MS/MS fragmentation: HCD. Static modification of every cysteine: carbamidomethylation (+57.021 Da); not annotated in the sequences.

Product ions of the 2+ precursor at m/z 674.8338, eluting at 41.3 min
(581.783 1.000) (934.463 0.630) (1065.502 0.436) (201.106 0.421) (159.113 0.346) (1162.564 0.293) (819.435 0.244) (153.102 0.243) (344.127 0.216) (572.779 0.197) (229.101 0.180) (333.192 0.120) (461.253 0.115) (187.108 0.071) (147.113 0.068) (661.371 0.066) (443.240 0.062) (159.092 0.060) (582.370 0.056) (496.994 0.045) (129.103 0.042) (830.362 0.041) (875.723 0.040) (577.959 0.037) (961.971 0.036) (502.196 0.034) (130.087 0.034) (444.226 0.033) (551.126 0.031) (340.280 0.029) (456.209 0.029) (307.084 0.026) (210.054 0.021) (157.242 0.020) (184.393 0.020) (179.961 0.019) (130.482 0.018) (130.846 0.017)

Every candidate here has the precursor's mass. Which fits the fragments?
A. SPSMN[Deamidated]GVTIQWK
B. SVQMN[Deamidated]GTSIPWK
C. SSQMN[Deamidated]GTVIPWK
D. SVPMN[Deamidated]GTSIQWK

Candidate D, SVPMN[Deamidated]GTSIQWK. Matched fragment ions of the b and y series: 3 for A, 5 for B, 2 for C and 10 for D.

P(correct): 0.99
Annotated peaks:
y1+	147.113
y2+	333.192
y3+	461.253
y5+	661.371
y7+	819.435
y8+	934.463
y9+	1065.502
y10+	1162.564
y10++	581.783
b2+	187.108
y1-H2O+	129.103
y1-NH3+	130.087
y3-H2O+	443.240
y3-NH3+	444.226
y10-H2O++	572.779
a2+	159.113
int PM-CO	201.106
int PM	229.101
int PMN[Deamidated]	344.127
int PMN[Deamidated]GT	502.196
W immonium	159.092